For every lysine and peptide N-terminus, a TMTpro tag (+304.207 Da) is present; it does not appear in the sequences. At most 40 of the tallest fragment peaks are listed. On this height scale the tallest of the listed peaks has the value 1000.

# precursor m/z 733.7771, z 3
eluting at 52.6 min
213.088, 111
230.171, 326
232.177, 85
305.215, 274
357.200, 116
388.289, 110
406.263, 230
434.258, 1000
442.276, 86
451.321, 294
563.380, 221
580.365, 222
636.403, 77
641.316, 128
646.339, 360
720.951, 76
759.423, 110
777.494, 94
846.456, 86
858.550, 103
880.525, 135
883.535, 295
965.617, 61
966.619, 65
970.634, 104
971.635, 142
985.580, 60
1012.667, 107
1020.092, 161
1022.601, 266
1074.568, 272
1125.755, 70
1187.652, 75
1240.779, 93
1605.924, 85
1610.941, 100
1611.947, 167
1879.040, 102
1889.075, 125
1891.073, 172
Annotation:
y1 +K	451.321
y2 +E	580.365
y3 +K	1012.667
y4 +I	1125.755
y4++	563.380
y5 +D	1240.779
y7++ +SL	720.951
y8++ +L	777.494
y10++ +PD	883.535
b1 +E	434.258
b3 +PD	646.339
b4 +L	759.423
b5 +S	846.456
b7 +LD	1074.568
b8 +I	1187.652
a1	406.263
PD internal	213.088
PDLSLD internal	641.316
cleaved tag	305.215
Possible sequences: {"EPDLSLDIKEK": "99%"}
Theoretical neutral mass: 2198.2980 Da
Precursor error: +5.2 ppm
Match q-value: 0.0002
Protein's organism: Mus musculus
Precursor neutral mass: 2198.309 Da

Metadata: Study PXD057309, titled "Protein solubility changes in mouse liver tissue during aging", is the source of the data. Source species: Mus musculus. Recorded for this sample: run type: fraction series; material: liver; fraction: 40. The digest was prepared with trypsin. MS2 spectra: HCD, acquired on Orbitrap Exploris 480.